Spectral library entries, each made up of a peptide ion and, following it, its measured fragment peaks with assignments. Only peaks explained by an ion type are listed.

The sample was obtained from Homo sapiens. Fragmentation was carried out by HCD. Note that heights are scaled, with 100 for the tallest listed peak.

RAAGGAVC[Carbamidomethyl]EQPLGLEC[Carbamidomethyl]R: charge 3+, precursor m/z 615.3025
101.072/13% "Imm-Q"
102.055/15% "Imm-E"
133.043/48% "Imm-C(cam)"
158.092/15% "y1-17"
175.119/26% "y1"
268.165/15% "int PLG"
318.122/13% "y2-17"
335.149/33% "y2"
413.224/10% "b5"
456.267/37% "a6"
464.192/9% "y3"
484.262/75% "b6"
555.336/77% "a7"
583.331/59% "b7"
634.297/51% "y5"
715.367/16% "a8"
743.362/20% "b8"
747.381/24% "y6"
827.399/10% "y7-17"
844.432/100% "y7"
872.404/24% "b9"
955.465/12% "y8-17"
972.470/16% "a10"
1000.459/12% "b10"
Assignment confidence: secure, 99%